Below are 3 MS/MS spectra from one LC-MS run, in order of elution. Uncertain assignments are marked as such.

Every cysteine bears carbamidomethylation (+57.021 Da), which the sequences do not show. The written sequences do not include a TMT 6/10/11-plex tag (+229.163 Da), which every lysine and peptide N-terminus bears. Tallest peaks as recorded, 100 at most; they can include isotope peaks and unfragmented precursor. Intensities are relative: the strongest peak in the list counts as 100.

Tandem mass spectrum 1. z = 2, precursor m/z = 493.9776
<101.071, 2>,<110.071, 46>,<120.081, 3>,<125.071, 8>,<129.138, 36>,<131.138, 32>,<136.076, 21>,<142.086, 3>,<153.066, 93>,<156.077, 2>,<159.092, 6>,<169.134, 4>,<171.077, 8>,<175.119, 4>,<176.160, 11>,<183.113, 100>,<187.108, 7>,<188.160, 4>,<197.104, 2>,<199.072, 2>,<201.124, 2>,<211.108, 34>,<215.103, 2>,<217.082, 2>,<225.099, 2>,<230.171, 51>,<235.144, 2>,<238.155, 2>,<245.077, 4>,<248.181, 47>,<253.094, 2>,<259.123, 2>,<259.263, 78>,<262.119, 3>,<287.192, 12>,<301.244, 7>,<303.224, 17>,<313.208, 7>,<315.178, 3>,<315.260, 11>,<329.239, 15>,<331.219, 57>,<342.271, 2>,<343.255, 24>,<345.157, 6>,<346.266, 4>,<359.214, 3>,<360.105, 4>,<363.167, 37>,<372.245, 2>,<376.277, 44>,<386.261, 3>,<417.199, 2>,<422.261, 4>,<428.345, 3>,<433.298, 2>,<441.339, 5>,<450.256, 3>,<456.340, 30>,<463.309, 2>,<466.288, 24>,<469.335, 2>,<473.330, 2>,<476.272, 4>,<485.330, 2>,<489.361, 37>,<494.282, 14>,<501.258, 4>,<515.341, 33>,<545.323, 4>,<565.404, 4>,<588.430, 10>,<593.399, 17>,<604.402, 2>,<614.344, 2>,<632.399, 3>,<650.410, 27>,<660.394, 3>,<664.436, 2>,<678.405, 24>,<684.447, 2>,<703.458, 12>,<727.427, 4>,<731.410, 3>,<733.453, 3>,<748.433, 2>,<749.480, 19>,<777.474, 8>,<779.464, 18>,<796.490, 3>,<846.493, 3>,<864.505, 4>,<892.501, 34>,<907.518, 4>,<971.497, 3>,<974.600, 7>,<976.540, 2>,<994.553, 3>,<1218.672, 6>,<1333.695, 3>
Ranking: not identified

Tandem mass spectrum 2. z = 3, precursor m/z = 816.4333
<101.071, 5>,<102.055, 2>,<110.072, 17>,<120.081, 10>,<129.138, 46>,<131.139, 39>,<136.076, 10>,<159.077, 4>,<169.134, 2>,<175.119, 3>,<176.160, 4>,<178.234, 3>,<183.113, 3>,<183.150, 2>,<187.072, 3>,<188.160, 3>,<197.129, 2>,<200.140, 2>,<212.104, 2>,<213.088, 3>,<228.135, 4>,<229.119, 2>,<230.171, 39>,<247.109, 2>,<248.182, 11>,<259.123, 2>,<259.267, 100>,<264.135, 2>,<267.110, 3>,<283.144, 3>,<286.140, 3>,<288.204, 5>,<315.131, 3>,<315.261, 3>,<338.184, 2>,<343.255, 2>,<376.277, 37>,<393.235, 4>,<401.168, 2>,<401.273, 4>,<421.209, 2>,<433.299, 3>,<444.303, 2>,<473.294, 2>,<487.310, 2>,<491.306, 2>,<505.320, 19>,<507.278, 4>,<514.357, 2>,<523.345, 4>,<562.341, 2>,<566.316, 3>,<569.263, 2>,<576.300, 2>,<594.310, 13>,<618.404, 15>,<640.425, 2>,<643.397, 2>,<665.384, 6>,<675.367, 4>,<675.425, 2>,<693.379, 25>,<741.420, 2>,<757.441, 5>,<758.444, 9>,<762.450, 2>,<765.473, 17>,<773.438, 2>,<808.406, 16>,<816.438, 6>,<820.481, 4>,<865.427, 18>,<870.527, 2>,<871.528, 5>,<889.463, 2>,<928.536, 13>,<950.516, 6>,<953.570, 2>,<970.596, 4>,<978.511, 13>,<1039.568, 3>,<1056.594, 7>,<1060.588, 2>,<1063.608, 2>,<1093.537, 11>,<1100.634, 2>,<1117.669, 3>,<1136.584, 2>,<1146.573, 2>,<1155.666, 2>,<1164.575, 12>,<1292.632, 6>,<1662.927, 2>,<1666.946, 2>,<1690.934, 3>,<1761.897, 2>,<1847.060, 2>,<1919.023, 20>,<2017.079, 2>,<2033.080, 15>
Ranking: no confident match

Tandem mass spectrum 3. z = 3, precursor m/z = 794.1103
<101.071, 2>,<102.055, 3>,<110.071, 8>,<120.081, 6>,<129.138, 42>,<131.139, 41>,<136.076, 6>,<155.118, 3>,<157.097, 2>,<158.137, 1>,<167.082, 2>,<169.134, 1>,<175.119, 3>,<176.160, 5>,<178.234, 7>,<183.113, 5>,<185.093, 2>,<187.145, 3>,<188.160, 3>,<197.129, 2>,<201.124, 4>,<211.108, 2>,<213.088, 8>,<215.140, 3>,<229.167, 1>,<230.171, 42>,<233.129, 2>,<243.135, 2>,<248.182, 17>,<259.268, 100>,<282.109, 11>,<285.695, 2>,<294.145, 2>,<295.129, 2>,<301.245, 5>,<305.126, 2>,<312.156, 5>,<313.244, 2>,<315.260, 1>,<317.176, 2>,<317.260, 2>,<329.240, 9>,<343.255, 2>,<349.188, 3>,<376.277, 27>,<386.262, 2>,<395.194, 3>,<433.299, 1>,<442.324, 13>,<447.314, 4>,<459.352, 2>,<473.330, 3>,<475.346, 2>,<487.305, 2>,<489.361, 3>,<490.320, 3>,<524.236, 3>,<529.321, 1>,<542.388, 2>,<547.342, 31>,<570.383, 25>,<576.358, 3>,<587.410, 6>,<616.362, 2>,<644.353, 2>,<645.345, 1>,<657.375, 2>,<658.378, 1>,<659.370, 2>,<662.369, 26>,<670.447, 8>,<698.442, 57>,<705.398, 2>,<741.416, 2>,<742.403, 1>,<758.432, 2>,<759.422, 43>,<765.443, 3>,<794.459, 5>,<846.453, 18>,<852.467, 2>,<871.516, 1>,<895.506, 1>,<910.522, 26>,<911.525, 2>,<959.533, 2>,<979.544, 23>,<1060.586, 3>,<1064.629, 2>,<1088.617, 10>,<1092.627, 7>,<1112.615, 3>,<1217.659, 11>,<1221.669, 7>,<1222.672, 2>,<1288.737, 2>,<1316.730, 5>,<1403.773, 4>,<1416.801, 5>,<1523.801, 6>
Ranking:
#1 WEKADEVVLFEEAK: 90%
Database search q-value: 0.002 | Species: Bacillus subtilis
Assignments: [(230.171, "intact tag"), (129.138, "reporter"), (131.139, "reporter"), (376.277, "y(1)"), (1217.659, "b(6)"), (1088.617, "b(5)"), (120.081, "F immonium"), (1316.730, "b(7)"), (447.314, "y(2)"), (102.055, "E immonium"), (576.358, "y(3)"), (852.467, "y(5)"), (1064.629, "y(7)"), (705.398, "y(4)"), (1288.737, "a(7)")]

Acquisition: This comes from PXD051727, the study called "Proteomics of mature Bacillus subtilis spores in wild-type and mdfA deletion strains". The sample was taken from Bacillus subtilis PY79. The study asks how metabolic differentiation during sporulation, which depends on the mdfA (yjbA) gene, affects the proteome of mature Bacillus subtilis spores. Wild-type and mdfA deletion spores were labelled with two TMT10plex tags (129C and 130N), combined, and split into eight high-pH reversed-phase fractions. Recorded for this sample: strain: PY79; material: mature spores; extract: high pH reversed-phase peptide fraction; fraction: 4. Protease: trypsin. Spectra were acquired on Orbitrap Fusion.